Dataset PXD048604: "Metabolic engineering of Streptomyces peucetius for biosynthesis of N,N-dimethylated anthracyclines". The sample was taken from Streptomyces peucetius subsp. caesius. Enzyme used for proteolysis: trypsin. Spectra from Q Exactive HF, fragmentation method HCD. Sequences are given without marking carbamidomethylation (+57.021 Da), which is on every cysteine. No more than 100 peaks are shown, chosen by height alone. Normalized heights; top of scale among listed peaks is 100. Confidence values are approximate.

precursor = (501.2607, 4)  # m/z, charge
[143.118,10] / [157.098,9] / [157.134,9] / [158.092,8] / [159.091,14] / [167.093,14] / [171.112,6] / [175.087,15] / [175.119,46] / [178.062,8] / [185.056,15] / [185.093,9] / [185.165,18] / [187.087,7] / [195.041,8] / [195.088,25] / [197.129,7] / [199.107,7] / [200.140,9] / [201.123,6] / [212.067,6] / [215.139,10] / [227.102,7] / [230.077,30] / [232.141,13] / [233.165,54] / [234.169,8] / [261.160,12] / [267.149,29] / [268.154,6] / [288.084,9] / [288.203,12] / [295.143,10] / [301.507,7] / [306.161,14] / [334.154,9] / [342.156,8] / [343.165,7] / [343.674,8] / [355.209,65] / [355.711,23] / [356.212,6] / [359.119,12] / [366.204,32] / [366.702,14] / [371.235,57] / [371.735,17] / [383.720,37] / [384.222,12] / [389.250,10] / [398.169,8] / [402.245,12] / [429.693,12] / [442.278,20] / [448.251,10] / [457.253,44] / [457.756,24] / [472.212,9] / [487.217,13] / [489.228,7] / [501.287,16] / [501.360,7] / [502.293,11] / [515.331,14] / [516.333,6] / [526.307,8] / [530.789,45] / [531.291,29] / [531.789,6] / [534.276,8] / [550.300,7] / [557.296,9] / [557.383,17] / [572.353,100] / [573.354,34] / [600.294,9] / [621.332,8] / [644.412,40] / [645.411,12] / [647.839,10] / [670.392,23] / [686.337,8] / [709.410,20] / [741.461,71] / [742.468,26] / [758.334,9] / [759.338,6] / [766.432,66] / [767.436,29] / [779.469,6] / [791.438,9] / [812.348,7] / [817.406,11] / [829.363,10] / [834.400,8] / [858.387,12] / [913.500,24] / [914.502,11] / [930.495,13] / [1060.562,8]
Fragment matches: 158.092: y1-NH3, 175.119: y1, 212.067: b2-H2O, 230.077: b2, 288.084: internal DGD, 288.203: y2, 342.156: internal FGH, 343.165: b3, 355.209: y6++, 355.711: y6++ isotope, 356.212: y6++ 2nd isotope, 359.119: internal DGDA, 383.720: y7++, 384.222: y7++ isotope, 402.245: y3, 457.253: y8++, 457.756: y8++ isotope, 489.228: internal FFGH, 515.331: y4, 516.333: y4 isotope, 530.789: y9++, 531.291: y9++ isotope, 531.789: y9++ 2nd isotope, 572.353: y5, 573.354: y5 isotope, 709.410: y6, 758.334: b7, 759.338: b7 isotope, 766.432: y7, 767.436: y7 isotope, 812.348: b8-NH3, 829.363: b8, 913.500: y8, 914.502: y8 isotope, 1060.562: y9
Candidate peptides:
* DNLKDGDALFFGHGLNIR | 99%
Modified residues: none; Formula: C89H136N26O27; Theoretical neutral mass: 2001.0068 Da; Precursor mass error: +3.4 ppm; Explained intensity: 46%; Protein: Ketol-acid reductoisomerase (NADP(+)) (ilvC, A0ABY6IF96); Protein positions: 113-130; Measured neutral mass: 2001.014 Da